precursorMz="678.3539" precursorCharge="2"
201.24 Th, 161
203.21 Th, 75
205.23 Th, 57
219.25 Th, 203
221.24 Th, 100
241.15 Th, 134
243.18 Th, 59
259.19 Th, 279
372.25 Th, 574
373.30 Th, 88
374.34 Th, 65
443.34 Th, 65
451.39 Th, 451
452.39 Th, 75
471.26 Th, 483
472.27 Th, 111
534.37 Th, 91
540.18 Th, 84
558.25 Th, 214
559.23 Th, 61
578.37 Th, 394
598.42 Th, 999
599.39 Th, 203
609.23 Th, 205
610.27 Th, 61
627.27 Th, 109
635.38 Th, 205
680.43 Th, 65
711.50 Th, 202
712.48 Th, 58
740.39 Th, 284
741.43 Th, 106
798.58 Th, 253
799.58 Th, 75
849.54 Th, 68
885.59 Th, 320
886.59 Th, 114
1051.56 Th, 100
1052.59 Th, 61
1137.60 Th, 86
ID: [Acetyl]-AEEVSSLM[Oxidation]K[iTRAQ8plex]
Conf.: 0.99
PTMs: acetylation on the N-terminus, oxidation on M8 and an iTRAQ 8-plex tag on K9
Monoisotopic mass: 1354.6957 Da
Explained intensity: 65%
Backbone bonds with an ion: 7 of 8
Order taken from the database: A1-E2
Ions assigned:
201.24 Th, 161 <?>
203.21 Th, 75 <?>
205.23 Th, 57 <?>
219.25 Th, 203 <?>
221.24 Th, 100 <?>
241.15 Th, 134 <?>
243.18 Th, 59 <b2>
259.19 Th, 279 <?>
372.25 Th, 574 <b3>
373.30 Th, 88 <b3 isotope>
374.34 Th, 65 <?>
443.34 Th, 65 <?>
451.39 Th, 451 <y1>
452.39 Th, 75 <y1 isotope>
471.26 Th, 483 <b4>
472.27 Th, 111 <b4 isotope>
534.37 Th, 91 <?>
540.18 Th, 84 <?>
558.25 Th, 214 <b5>
559.23 Th, 61 <b5 isotope>
578.37 Th, 394 <?>
598.42 Th, 999 <y2>
599.39 Th, 203 <y2 isotope>
609.23 Th, 205 <?>
610.27 Th, 61 <?>
627.27 Th, 109 <b6-H2O>
635.38 Th, 205 <?>
680.43 Th, 65 <?>
711.50 Th, 202 <y3>
712.48 Th, 58 <y3 isotope>
740.39 Th, 284 <b7-H2O>
741.43 Th, 106 <b7-H2O isotope>
798.58 Th, 253 <y4>
799.58 Th, 75 <y4 isotope>
849.54 Th, 68 <?>
885.59 Th, 320 <y5>
886.59 Th, 114 <y5 isotope>
1051.56 Th, 100 <?>
1052.59 Th, 61 <?>
1137.60 Th, 86 <?>

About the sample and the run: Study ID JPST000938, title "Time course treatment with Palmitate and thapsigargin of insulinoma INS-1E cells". The sample was sourced from Rattus rattus. Conditions of this sample: material: INS-1E insulinoma cells; strain: INS-1E. Digestion protease: trypsin. How were the spectra acquired? On LTQ Orbitrap Velos, using CID. Fragment masses are of low resolution, good to about 0.5 m/z.